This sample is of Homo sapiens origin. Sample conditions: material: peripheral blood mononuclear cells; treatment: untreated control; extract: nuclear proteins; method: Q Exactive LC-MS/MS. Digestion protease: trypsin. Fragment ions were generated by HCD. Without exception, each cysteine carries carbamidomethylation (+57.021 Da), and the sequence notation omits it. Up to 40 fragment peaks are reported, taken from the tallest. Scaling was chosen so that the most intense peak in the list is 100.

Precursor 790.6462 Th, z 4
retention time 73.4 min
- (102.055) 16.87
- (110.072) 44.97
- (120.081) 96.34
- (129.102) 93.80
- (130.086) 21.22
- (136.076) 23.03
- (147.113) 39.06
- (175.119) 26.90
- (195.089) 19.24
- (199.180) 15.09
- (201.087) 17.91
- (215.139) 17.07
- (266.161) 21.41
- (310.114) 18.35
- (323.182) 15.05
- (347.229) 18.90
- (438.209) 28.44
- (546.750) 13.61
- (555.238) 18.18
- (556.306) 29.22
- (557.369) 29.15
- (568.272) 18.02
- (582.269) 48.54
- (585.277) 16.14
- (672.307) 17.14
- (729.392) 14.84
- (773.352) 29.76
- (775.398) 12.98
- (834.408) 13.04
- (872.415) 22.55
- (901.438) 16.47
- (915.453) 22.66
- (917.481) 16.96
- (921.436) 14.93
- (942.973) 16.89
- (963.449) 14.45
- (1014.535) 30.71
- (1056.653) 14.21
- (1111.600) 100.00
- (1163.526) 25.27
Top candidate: FDKRSEAEEAITSFN(+0.98)GHKPPGSSEPITVK
Conf.: 90%
Modifications: deamidation on N15 | Protein: ELAV-like protein 1 (ELAVL1, Q15717) | Protein positions: 154-182 | Organism: Homo sapiens | Precursor neutral mass: 3158.556 Da | Order taken from the database: F1-A7, I11-K18, G21-E24, P25-I26, T27-V28
Explained peaks:
ion	m/z
E immonium	102.055
H immonium	110.072
F immonium	120.081
y(1)-H2O	129.102
y(1)-NH3	130.086
y(1)	147.113
int(GH)	195.089
int(EA)	201.087
int(IT)	215.139
int(HK)	266.161
int(N(+0.98)GH)	310.114
int(GHK)	323.182
y(3)	347.229
int(N(+0.98)GHK)	438.209
b(9)^2+	546.750
int(PPGSSE)	555.238
y(11)^2+	556.306
y(5)	557.369
b(10)^2+	582.269
b(7)	834.408
y(9)	917.481
b(8)	963.449
y(10)	1014.535
y(11)	1111.600
b(10)	1163.526